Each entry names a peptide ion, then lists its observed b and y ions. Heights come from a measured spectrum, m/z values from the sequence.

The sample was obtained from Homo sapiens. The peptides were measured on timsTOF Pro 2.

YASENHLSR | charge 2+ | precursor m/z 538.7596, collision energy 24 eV
913.449,"31" y8
902.400,"21" b8
842.411,"33" y7
815.368,"21" b7
755.379,"34" y6
702.284,"31" b6
626.337,"100" y5
565.225,"21" b5
512.294,"37" y4
451.182,"32" b4
375.235,"44" y3
322.140,"39" b3
235.108,"38" b2

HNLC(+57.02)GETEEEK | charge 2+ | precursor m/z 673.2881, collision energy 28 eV
1208.510,"65" y10
1199.463,"49" b10
1094.467,"100" y9
1070.421,"48" b9
981.383,"79" y8
941.378,"59" b8
812.336,"53" b7
711.288,"66" b6
635.288,"35" y5
582.245,"77" b5
365.193,"90" b3

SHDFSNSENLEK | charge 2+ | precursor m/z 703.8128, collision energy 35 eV
1182.527,"38" y10
1131.470,"47" b10
1067.500,"43" y9
1018.386,"84" b9
920.432,"41" y8
904.343,"36" b8
833.400,"16" y7
775.301,"61" b7
719.357,"55" y6
688.269,"70" b6
632.325,"59" y5
574.226,"82" b5
503.282,"71" y4
487.194,"58" b4
389.239,"52" y3
340.125,"56" b3
276.155,"100" y2
225.098,"85" b2

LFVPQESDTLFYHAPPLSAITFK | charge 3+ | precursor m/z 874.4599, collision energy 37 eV
1604.884,"23" y14
1254.644,"40" y22^2+
1181.668,"46" y11
1181.110,"38" y21^2+
1131.576,"45" y20^2+
1057.533,"58" b19^2+
1019.020,"63" y18^2+
973.572,"60" y9
954.499,"51" y17^2+
916.441,"78" b8
910.983,"62" y16^2+
876.519,"65" y8
802.945,"93" y14^2+
714.382,"72" b6
591.338,"86" y11^2+
585.340,"15" b5
579.350,"15" y5
487.289,"85" y9^2+
395.229,"54" y3
360.228,"41" b3
261.160,"100" b2

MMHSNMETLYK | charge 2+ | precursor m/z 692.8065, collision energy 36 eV
1253.565,"16" y10
1238.500,"22" b10
1122.525,"37" y9
1075.437,"18" b9
985.466,"73" y8
962.353,"39" b8
898.434,"27" y7
861.305,"70" b7
784.391,"21" y6
732.263,"37" b6
653.350,"34" y5
601.222,"43" b5
524.308,"70" y4
487.179,"56" b4
423.260,"88" y3
400.147,"100" b3
310.176,"32" y2

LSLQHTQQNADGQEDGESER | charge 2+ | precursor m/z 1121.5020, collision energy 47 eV
1434.573,"39" y13
1306.514,"31" y12
1236.597,"31" b11
1121.570,"100" b10
1006.407,"60" y9
692.285,"67" y6
680.373,"29" b6
577.258,"58" y5
391.194,"49" y3

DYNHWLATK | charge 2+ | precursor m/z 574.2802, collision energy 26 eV
1001.448,"44" b8
900.400,"35" b7
869.463,"37" y7
829.363,"26" b6
755.420,"35" y6
716.279,"45" b5
618.361,"100" y5
530.199,"50" b4
432.282,"22" y4
393.140,"38" b3
319.198,"37" y3
248.160,"50" y2

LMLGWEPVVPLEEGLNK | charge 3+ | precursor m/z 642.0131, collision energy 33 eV
1550.792,"20" b14
1194.673,"11" y11
998.552,"23" y9
926.480,"74" b8
899.483,"53" y8
827.412,"49" b7
802.430,"53" y7
730.359,"33" b6
689.346,"100" y6
601.317,"36" b5
560.304,"51" y5
450.245,"76" y8^2+
431.261,"26" y4
374.240,"33" y3

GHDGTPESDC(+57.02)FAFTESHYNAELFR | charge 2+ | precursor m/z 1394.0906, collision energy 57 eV
1265.591,"91" y10
1136.548,"78" y9
1049.516,"91" y8
896.338,"9" b9
781.311,"84" b8
435.271,"100" y3